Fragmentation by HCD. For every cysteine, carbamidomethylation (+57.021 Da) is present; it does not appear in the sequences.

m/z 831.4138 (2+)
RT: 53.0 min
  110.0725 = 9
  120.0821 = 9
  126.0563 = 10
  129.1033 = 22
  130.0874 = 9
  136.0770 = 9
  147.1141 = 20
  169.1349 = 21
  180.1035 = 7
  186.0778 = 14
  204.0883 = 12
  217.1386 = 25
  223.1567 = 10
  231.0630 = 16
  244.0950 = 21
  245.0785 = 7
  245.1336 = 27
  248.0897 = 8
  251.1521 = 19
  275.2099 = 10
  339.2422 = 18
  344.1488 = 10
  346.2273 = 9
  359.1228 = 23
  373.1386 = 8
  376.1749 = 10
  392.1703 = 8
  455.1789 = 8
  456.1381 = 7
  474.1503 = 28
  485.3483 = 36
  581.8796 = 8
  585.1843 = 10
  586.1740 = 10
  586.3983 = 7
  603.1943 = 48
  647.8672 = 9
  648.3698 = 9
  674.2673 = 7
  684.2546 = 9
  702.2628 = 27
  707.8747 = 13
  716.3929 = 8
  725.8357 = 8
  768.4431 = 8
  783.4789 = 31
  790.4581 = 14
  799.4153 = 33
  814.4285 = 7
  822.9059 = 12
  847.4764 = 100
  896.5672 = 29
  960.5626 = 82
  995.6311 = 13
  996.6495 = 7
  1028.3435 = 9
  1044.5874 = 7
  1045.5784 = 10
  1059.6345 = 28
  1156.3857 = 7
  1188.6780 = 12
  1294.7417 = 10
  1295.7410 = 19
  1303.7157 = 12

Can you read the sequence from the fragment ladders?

At charge 2+, a precursor m/z of 831.4138 gives a neutral mass of 1660.813 Da.

With water plus a proton (19.018) as the starting point, the y ladder from the C-terminus reads:
y1 147.1141: +128.0963 = K
y2 275.2099: +128.0958 = K
y4 485.3483: +210.1384 = a gap that fits L/I + P (order open)
y5 586.3983: +101.0500 = T
y7 790.4581: +204.0598 = a gap that fits G + M(+15.99) (order open)
y8 847.4764: +57.0183 = G
y9 960.5626: +113.0862 = L/I
y10 1059.6345: +99.0719 = V
y11 1188.6780: +129.0435 = E
From the final y ion to the whole peptide (MH+): 473.14 = a gap of unknown composition

Beginning at a proton (1.007), read the b ions from the N-terminus:
b2 231.0630: +230.0557 = tentatively D + D
b3 359.1228: +128.0598 = Q
b4 474.1503: +115.0275 = D
b5 603.1943: +129.0440 = E
b6 702.2628: +99.0685 = V

Combined: [230.0557 Da]QDEVLG[204.0598 Da]T[210.1384 Da]KK. These steps give only the mass of each gap. Leu and Ile weigh the same, so both are written L.

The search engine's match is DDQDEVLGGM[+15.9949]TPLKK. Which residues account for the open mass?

230.0557 Da is DD, whose residues add up to 230.054.
204.0598 Da is GM[+15.9949], whose residues add up to 204.057.
210.1384 Da is PL, whose residues add up to 210.137.
Total: 1660.798 Da calculated, 1660.813 Da from the precursor.

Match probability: 0.99
Explained peaks:
y1 147.1141
y2 275.2099
y4 485.3483
y5 586.3983
y7 790.4581
y8 847.4764
y9 960.5626
y10 1059.6345
y11 1188.6780
b2 231.0630
b3 359.1228
b4 474.1503
b5 603.1943
b6 702.2628
y1-H2O 129.1033
y1-NH3 130.0874
y8-CH4SO 783.4789
y9-CH4SO 896.5672
y10-CH4SO 995.6311
y13-NH3^2 707.8747
b4-H2O 456.1381
b5-H2O 585.1843
b6-H2O 684.2546
a6 674.2673
prec-CH4SO^2 799.4153
prec-NH3^2 822.9059
internal-DQ 244.0950
internal-DE 245.0785
internal-PLK 339.2422
internal-DEV 344.1488
internal-QDE 373.1386